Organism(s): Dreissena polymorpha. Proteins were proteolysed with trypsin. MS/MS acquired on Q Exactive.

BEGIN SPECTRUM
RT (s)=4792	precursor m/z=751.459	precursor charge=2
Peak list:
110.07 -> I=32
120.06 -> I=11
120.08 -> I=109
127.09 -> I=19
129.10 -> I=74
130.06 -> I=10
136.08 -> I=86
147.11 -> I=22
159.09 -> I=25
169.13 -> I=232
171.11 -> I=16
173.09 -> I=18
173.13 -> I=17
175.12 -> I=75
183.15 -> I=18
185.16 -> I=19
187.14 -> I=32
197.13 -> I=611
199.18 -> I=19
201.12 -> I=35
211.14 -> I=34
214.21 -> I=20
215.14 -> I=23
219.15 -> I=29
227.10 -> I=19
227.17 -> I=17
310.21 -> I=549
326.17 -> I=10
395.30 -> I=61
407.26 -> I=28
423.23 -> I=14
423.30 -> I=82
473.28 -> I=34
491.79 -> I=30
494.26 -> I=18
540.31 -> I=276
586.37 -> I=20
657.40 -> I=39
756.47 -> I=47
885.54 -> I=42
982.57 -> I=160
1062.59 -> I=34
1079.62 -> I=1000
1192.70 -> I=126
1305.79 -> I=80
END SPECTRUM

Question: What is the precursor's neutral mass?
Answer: 1500.903 Da, where the mass equals 2 times (m/z − 1.00728).

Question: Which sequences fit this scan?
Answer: PVILPPEVAIGALGR (confidence 99%)

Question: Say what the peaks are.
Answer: 169.13 -> a2; 171.11 -> int VA; 175.12 -> y1; 183.15 -> int LP-CO; 197.13 -> b2; 199.18 -> int IL-CO; 211.14 -> int LP; 227.10 -> int PE; 227.17 -> int IL; 310.21 -> b3; 326.17 -> int PEV; 395.30 -> a4; 423.30 -> b4; 473.28 -> y5; 491.79 -> y10++; 494.26 -> int PPEVA; 540.31 -> y11++; 586.37 -> y6; 657.40 -> y7; 756.47 -> y8; 982.57 -> y10; 1062.59 -> y11-NH3; 1079.62 -> y11; 1192.70 -> y12; 1305.79 -> y13

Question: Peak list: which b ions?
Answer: b2, b3 and b4.

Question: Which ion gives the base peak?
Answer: Ion: y11. m/z: 1079.62. Corresponds to the last 11 residues (PPEVAIGALGR), charge 1+.

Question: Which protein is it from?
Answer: Dihydrolipoamide acetyltransferase component of pyruvate dehydrogenase complex (DPMN_092180, A0A9D4L3F9), residues 406 to 420.